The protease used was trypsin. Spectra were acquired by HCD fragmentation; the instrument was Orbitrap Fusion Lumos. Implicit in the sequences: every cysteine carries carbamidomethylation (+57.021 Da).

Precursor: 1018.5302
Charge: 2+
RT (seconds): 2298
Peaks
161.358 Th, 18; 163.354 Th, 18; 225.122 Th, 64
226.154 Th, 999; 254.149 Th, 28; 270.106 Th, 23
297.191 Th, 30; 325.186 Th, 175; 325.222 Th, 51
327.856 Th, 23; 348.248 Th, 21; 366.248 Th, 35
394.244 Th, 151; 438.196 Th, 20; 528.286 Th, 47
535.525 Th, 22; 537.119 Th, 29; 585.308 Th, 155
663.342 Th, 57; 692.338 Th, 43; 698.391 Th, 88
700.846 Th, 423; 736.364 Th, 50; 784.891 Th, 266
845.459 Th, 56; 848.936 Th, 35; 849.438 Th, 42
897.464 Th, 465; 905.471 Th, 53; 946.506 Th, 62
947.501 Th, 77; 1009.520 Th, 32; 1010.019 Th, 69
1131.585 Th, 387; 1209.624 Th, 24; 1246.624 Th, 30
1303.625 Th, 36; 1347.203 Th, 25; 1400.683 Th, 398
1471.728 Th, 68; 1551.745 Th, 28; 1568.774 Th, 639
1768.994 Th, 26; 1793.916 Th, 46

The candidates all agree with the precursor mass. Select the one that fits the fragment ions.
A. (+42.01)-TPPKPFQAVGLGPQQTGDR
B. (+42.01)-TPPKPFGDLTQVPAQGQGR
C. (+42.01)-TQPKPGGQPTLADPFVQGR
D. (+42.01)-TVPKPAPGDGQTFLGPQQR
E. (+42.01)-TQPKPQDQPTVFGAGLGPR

Result: D, (+42.01)-TVPKPAPGDGQTFLGPQQR.

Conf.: 0.99
Peak labels:
528.286 → y4
585.308 → y5 +G
698.391 → y6 +L
845.459 → y7 +F
946.506 → y8 +T
1131.585 → y10 +GQ
1303.625 → y12 +GD
1400.683 → y13 +P
700.846 → y13²⁺
1471.728 → y14 +A
736.364 → y14²⁺
1568.774 → y15 +P
784.891 → y15²⁺
848.936 → y16²⁺ +K
1793.916 → y17 +P
897.464 → y17²⁺
905.471 → b9
692.338 → y13-NH3²⁺
1551.745 → y15-NH3
225.122 → b2-H2O
1009.520 → prec-H2O²⁺
1010.019 → prec-NH3²⁺
226.154 → int. PK
270.106 → int. PGD
297.191 → int. KPA
325.222 → int. VPK
394.244 → int. PKPA
438.196 → int. PAPGD
849.438 → y16²⁺ iso1